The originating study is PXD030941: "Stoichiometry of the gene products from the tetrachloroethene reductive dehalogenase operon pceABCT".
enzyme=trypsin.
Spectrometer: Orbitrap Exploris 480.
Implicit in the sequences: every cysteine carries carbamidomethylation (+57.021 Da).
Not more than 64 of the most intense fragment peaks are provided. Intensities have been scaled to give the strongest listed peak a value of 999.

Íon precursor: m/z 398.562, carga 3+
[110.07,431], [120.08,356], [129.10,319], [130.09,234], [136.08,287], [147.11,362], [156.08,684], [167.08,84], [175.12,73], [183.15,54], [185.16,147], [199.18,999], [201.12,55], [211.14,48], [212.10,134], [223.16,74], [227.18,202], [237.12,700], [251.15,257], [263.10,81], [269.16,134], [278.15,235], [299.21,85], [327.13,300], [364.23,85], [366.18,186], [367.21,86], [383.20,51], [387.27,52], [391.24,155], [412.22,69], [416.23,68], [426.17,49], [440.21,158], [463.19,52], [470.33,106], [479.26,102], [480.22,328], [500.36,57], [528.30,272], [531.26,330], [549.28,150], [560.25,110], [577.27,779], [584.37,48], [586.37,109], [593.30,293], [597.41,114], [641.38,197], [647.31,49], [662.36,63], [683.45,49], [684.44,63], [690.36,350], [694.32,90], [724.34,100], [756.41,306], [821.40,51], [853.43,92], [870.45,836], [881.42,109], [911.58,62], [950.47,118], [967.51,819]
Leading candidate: ILPNDIHIMK
Posterior probability: 0.99
Modifications: none | Calculated mass: 1192.6638 Da | Intensity explained: 58%
Assignments: 110.07 H immonium, 129.10 y1-H2O, 130.09 y1-NH3, 147.11 y1, 199.18 a2, 227.18 b2, 278.15 y2, 327.13 internal PND, 364.23 internal IHI, 366.18 internal DIH, 391.24 y3, 440.21 internal LPND, 479.26 internal DIHI, 480.22 internal NDIH, 528.30 y4, 577.27 internal PNDIH, 641.38 y5, 690.36 internal PNDIHI, 756.41 y6, 853.43 y7-NH3, 870.45 y7, 950.47 y8-NH3, 967.51 y8